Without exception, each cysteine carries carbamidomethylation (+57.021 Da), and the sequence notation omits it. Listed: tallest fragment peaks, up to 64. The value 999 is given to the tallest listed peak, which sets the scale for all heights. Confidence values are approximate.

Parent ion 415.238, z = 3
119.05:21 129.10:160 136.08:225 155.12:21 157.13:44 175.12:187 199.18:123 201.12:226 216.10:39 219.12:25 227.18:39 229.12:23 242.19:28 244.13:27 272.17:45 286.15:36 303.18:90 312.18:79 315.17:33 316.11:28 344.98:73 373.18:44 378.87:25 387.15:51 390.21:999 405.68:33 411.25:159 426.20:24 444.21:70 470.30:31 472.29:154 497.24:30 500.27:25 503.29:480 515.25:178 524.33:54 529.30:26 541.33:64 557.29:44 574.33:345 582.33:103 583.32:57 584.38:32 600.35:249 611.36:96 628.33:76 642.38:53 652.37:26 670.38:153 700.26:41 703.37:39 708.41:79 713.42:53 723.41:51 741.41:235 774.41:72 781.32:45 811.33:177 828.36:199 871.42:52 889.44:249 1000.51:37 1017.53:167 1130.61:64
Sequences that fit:
* LLKDAEALSQR - 99%
Monoisotopic mass: 1242.6932 Da | Share of listed intensity explained: 61% | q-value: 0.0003 | Source protein: Myosin-10 (MYH10, P35580) | Residues: 1397-1407
Peak identities: 175.12 (y1 +R), 303.18 (y2 +Q), 390.21 (y3 +S), 503.29 (y4 +L), 574.33 (y5 +A), 703.37 (y6 +E), 774.41 (y7 +A), 889.44 (y8 +D), 1017.53 (y9 +K), 1130.61 (y10 +L), 227.18 (b2 +LL), 470.30 (b4 +KD), 541.33 (b5 +A), 670.38 (b6 +E), 741.41 (b7 +A), 286.15 (y2-NH3), 373.18 (y3-NH3), 871.42 (y8-H2O), 500.27 (y9-H2O++), 652.37 (b6-H2O), 723.41 (b7-H2O), 199.18 (a2), 642.38 (a6), 713.42 (a7), 201.12 (internal-LS), 216.10 (internal-SQ), 242.19 (internal-LK), 244.13 (internal-KD), 315.17 (internal-KDA), 316.11 (internal-DAE), 387.15 (internal-DAEA), 444.21 (internal-KDAE)

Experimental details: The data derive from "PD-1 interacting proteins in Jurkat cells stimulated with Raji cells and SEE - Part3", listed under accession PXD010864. The analysed material came from Homo sapiens. The sample: strain: Jurkat T cells with Raji B cells; material: cell lysate; extract: Strep-Tactin affinity purification of PD-1 complexes. The protein sample was treated with trypsin for digestion. MS instrument: Orbitrap Fusion Lumos. These are deconvoluted peaks, so an ion of higher charge, the precursor included, can appear at its 1+ m/z.